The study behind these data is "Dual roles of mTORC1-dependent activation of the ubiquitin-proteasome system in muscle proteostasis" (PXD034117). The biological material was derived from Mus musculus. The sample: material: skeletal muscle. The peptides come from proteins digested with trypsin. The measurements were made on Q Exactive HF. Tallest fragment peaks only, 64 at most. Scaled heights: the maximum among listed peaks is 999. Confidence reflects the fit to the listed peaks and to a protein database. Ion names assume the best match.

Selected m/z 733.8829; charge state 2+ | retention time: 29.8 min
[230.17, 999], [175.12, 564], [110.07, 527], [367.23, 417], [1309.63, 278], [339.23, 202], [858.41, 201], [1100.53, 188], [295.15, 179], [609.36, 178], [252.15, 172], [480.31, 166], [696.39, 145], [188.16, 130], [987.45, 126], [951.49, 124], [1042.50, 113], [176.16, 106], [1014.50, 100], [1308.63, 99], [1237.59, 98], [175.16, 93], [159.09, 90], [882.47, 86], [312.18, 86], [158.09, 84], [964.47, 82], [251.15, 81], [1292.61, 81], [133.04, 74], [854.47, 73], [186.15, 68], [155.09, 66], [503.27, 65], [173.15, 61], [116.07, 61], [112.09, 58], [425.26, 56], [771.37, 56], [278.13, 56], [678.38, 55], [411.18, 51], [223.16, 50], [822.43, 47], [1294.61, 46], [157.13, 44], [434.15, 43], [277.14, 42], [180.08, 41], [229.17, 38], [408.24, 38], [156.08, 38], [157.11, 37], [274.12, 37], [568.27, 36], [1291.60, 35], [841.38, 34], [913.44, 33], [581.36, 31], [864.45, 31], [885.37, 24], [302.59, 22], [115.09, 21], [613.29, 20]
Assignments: 175.12 y1 +R | 312.18 y2 +H | 425.26 y3 +I | 771.37 y5 +WC[Carbamidomethyl] | 858.41 y6 +S | 987.45 y7 +E | 1100.53 y8 +L | 367.23 b1 +[TMT6plex]-H | 480.31 b2 +L | 609.36 b3 +E | 696.39 b4 +S | 882.47 b5 +W | 1042.50 b6 +C[Carbamidomethyl] | 157.11 y1-H2O | 158.09 y1-NH3 | 295.15 y2-NH3 | 408.24 y3-NH3 | 568.27 y4-NH3 | 841.38 y6-NH3 | 678.38 b4-H2O | 864.45 b5-H2O | 339.23 a1 | 581.36 a3 | 854.47 a5 | 1014.50 a6 | 223.16 IH-CO internal | 251.15 IH internal | 274.12 SW internal | 411.18 C[Carbamidomethyl]IH internal | 434.15 SWC[Carbamidomethyl] internal | 110.07 imm. H | 112.09 imm. R-NH3 | 133.04 imm. C(cam) | 159.09 imm. W | 230.17 cleaved tag
Potential peptides:
#1 [TMT6plex]-HLESWC[Carbamidomethyl]IHR: confident
Mass error: +4.2 ppm | Explained intensity: 72% | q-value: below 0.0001 | Source protein: NADH dehydrogenase [ubiquinone] 1 beta subcomplex subunit 9 (Ndufb9, Q9CQJ8) | Location: 26-34 | Precursor neutral mass: 1465.751 Da | Stretches of unproven order: none